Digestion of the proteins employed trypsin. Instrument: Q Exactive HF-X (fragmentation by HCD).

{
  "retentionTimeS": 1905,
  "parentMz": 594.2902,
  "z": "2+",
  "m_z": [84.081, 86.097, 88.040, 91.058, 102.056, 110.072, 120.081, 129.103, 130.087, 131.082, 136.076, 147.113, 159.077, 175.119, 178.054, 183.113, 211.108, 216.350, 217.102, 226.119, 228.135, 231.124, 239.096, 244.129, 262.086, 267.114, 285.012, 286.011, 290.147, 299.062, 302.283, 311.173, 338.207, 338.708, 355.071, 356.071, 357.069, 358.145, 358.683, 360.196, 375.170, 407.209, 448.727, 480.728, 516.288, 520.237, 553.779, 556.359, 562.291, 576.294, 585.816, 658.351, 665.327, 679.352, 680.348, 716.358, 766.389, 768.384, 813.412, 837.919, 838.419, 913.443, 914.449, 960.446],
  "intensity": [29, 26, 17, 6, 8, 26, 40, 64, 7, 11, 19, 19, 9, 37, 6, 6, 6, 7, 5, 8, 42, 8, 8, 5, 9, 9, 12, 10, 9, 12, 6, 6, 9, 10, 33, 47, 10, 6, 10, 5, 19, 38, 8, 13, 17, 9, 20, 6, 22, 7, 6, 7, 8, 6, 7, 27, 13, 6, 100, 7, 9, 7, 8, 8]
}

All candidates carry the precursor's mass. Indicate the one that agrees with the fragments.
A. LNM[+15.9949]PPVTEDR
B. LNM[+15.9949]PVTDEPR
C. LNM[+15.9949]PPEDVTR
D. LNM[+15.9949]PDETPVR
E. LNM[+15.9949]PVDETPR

A.

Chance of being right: 99%
What each peak is:
* 175.119 = y1
* 290.147 = y2
* 520.237 = y4
* 716.358 = y6
* 358.683 = y6^2
* 813.412 = y7
* 407.209 = y7^2
* 960.446 = y8
* 480.728 = y8^2
* 228.135 = b2
* 375.170 = b3
* 448.727 = y8-CH4SO^2
* 211.108 = b2-NH3
* 311.173 = b3-CH4SO
* 358.145 = b3-NH3
* 562.291 = precursor-CH4SO^2
* 86.097 = imm. L/I
* 88.040 = imm. D
* 102.056 = imm. E
Probable co-eluting peptide: RLTGKHETASMDKFSYGVANR (4+, m/z 592.80): y5 516.288, b5 556.359, y6 679.352, y7 766.389